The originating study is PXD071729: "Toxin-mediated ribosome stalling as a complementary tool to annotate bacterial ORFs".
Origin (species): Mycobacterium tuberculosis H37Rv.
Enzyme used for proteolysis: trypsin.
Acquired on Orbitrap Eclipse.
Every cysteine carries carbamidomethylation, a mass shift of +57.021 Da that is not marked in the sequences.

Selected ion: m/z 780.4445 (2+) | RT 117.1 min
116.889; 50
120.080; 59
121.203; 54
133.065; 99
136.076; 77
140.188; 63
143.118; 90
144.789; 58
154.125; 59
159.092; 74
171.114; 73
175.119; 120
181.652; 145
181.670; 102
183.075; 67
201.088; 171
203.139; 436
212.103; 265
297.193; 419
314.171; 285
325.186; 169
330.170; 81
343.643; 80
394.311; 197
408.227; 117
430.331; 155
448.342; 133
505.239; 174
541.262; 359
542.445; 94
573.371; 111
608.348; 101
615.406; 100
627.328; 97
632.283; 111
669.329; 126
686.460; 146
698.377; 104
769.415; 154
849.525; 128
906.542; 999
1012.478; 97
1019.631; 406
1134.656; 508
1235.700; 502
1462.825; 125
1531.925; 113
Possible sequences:
1. PGGLTDIGYLTALLR, 0.99
Molecular formula: C71H118N18O21; Calculated monoisotopic mass: 1558.8719 Da; Precursor mass error: +1.6 ppm; Intensity explained: 56%; Backbone bonds with an ion: 10 of 14; Source protein: Peptide synthetase MbtE (Peptide synthase) (mbtE, I6Y0L1); Position in protein: 642-656
Peaks accounted for: 175.12: y1, 573.37: y5, 686.46: y6, 849.53: y7, 906.54: y8, 1019.63: y9, 1134.66: y10, 1235.70: y11, 1462.83: y14, 212.10: b3, 325.19: b4, 541.26: b6, 408.23: b5-H2O, 297.19: a4, 143.12: int GL-CO, 171.11: int GL, 136.08: Imm-Y